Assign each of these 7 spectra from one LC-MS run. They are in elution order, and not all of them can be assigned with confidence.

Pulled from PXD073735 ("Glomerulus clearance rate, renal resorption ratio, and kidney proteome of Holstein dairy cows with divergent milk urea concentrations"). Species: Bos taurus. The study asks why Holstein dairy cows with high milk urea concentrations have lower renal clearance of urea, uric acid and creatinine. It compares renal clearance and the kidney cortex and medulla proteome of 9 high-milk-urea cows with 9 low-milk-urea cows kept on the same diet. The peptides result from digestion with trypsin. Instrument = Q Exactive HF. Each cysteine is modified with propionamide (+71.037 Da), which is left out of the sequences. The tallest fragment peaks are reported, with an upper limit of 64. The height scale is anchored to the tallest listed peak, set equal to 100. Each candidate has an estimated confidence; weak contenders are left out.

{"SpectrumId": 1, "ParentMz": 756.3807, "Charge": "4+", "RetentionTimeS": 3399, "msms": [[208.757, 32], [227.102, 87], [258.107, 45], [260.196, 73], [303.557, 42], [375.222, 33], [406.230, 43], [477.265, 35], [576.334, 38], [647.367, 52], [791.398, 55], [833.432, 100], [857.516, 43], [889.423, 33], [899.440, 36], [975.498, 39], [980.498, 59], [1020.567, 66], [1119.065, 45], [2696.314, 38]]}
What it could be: {"VLGEAM[Oxidation]TGISQNAKNGNLPEFGEAVATASK selected as M+2": "40%", "VLGEAM[Oxidation]TGISQNAKN[Deamidated]GNLPEFGEAVATASK selected as M+1": "10%"}
Assignments, taking the likeliest candidate: 406.230 y4, 477.265 y5, 576.334 y6, 647.367 y7, 833.432 y9, 980.498 y10, 975.498 b10, 899.440 b18-NH3²⁺, 227.102 int PE, 258.107 int GEA

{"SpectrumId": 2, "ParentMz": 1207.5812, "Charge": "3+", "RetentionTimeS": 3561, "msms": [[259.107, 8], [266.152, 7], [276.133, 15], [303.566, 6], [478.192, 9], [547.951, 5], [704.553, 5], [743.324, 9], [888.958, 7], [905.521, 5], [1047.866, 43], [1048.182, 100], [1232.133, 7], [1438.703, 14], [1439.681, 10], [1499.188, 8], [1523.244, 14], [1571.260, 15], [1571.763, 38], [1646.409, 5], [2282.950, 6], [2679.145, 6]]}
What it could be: {"FQSDPPAPSDDSIKIEDREGITVYSTQFGGYAK selected as M+2": "60%"}
Assignments: 888.958 y16²⁺, 1438.703 y26²⁺, 1571.260 y29²⁺, 276.133 b2, 478.192 b4, 743.324 b7, 259.107 b2-NH3, 1571.763 y29²⁺ M+1

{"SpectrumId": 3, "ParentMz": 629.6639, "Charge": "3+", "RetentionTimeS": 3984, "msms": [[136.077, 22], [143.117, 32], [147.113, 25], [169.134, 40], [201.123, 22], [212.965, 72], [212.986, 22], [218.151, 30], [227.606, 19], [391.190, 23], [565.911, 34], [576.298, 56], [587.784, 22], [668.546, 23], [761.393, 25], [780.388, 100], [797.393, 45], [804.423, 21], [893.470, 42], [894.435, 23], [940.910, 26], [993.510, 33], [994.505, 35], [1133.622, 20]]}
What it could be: {"LNDGHFIPVLGFGTAEAK selected as M+1": "90%"}
Assignments: 147.113 y1, 218.151 y2, 576.298 y6, 780.388 y8, 893.470 y9, 797.393 b7, 993.510 b9, 201.123 y2-NH3, 761.393 b15-H2O²⁺, 994.505 b9 M+1

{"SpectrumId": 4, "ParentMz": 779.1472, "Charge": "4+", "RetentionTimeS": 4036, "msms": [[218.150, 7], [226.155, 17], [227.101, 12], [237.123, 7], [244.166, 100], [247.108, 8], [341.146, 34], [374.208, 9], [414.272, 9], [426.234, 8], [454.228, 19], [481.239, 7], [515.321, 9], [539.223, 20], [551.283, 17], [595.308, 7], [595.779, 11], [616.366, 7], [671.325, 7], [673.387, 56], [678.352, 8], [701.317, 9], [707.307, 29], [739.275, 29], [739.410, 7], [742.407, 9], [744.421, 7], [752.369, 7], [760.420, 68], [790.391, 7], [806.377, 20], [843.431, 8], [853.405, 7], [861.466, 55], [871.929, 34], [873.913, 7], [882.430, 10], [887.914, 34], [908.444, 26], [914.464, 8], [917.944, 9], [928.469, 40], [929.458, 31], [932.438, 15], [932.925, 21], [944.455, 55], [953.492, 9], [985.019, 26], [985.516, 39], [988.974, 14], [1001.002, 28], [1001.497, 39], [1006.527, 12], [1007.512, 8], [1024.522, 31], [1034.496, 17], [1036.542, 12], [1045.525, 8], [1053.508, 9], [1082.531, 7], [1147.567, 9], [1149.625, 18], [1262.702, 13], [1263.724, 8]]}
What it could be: {"AQSHDCVPVLSEH[Oxidation]PLYILYTSGTTGLPK": "15%", "AQSHDCVPVLSEHP[Oxidation]LYILYTSGTTGLPK": "10%", "AQSHDCVP[Oxidation]VLSEHPLYILYTSGTTGLPK": "5%"}
Assignments, taking the likeliest candidate: 244.166 y2, 414.272 y4, 515.321 y5, 616.366 y6, 673.387 y7, 760.420 y8, 861.466 y9, 1024.522 y10, 953.492 y17²⁺, 539.223 b5, 932.438 b16²⁺, 988.974 b17²⁺, 1045.525 b18²⁺, 226.155 y2-H2O, 742.407 y8-H2O, 1006.527 y10-H2O, 1007.512 y10-NH3, 595.779 b11-H2O²⁺, 374.208 int PLY

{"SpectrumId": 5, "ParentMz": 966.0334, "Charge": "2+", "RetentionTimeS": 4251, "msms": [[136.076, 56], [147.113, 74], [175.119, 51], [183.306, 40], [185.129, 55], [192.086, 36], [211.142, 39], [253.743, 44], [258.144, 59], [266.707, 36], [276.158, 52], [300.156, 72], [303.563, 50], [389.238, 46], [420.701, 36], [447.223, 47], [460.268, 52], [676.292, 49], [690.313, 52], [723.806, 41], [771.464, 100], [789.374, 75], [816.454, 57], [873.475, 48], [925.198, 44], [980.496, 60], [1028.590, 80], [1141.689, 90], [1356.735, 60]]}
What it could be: {"IADFQDVLKEPTIALEK selected as M+1": "99%"}
Assignments: 147.113 y1, 276.158 y2, 389.238 y3, 460.268 y4, 771.464 y7, 1028.590 y9, 1141.689 y10, 873.475 y15²⁺, 185.129 b2, 300.156 b3, 447.223 b4, 690.313 b6, 789.374 b7, 258.144 y2-H2O

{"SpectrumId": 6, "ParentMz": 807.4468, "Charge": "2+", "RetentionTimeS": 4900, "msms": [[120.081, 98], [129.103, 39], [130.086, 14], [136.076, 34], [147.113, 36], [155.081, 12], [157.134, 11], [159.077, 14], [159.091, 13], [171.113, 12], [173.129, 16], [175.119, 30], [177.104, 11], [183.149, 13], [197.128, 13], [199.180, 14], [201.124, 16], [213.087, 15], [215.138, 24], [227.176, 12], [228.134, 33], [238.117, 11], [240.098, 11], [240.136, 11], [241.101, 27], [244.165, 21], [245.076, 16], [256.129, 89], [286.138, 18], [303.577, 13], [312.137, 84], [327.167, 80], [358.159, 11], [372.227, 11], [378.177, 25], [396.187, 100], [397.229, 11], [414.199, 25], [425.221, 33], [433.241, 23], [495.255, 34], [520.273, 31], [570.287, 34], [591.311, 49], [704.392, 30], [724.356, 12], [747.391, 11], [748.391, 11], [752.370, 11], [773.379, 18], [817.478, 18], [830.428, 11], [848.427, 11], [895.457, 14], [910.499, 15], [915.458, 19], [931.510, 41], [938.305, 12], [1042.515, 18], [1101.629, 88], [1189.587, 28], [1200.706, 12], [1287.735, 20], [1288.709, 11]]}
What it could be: {"[Formyl]-NLASVGLNLIASGGTAK": "90%"}
Assignments: 147.113 y1, 433.241 y5, 520.273 y6, 591.311 y7, 704.392 y8, 817.478 y9, 1101.629 y12, 1200.706 y13, 1287.735 y14, 256.129 b2, 327.167 b3, 414.199 b4, 570.287 b6, 910.499 b9, 129.103 y1-H2O, 130.086 y1-NH3, 201.124 y2-NH3, 238.117 b2-H2O, 396.187 b4-H2O, 495.255 b5-H2O, 228.134 a2, 159.077 int AS, 171.113 int GL, 199.180 int LI-CO, 227.176 int LI

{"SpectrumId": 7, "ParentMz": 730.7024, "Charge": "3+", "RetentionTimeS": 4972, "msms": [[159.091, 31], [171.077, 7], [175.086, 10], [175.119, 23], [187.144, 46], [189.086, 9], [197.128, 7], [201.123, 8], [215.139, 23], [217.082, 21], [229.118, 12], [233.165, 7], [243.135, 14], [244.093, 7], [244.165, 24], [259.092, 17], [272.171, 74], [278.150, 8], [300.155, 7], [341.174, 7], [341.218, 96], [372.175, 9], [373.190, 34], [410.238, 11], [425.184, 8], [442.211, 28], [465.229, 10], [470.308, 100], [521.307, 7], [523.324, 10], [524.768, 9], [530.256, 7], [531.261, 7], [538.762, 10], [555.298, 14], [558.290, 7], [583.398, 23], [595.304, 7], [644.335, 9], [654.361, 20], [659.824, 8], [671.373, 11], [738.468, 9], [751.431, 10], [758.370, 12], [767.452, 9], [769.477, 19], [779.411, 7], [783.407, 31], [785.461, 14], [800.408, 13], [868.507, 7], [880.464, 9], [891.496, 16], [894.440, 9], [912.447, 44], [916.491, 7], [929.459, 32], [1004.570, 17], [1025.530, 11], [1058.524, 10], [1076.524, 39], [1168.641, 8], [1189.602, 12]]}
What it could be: unknown